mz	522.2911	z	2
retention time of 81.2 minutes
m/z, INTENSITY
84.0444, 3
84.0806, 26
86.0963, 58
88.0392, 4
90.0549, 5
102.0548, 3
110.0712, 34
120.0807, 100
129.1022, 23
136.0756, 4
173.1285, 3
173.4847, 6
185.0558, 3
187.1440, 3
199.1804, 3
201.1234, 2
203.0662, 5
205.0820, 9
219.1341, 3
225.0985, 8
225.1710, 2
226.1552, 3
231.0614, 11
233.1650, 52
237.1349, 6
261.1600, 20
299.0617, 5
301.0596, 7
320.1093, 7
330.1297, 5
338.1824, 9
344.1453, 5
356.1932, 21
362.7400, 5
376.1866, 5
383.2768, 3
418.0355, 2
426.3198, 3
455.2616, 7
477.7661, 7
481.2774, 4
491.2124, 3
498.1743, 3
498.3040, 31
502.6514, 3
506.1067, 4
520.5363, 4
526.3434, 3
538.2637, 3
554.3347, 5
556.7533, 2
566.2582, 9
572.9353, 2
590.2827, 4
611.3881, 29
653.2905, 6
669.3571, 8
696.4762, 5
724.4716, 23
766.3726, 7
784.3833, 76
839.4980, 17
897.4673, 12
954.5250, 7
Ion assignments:
  86.0963 immonium L/I
  498.3040 b4
  611.3881 b5
  724.4716 b6
  839.4980 b7
  205.0820 y2
  320.1093 y3
  477.7661 b8²⁺
  954.5250 b8
  344.1453 int(IDD)
  362.7400 b6²⁺
  696.4762 a6
  90.0549 y1
  481.2774 b4-NH3
  88.0392 immonium D
  383.2768 b3
Potential peptides:
- RILDLIDDA (high, 99%)
Elemental formula: C45H78N12O16
Calculated mass: 1042.5659 Da
Precursor mass error: +1.7 ppm
Intensity explained: 29%
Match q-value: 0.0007
Source protein: Anaphase-promoting complex subunit 13 (ANAPC13, Q9BS18)
Probable second peptide in the scan: FLDDVVHSL, 2+, precursor 522.77. Ions: y2 219.1341, b2 261.1600, y3 356.1932, b3 376.1866, y4 455.2616, b4 491.2124, b5 590.2827, y6 669.3571, y7 784.3833, y8 897.4673

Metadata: The specimen is from Homo sapiens. Which protease was used? None; the peptides were measured undigested. Fragmentation was carried out by HCD, with Orbitrap Fusion as the instrument.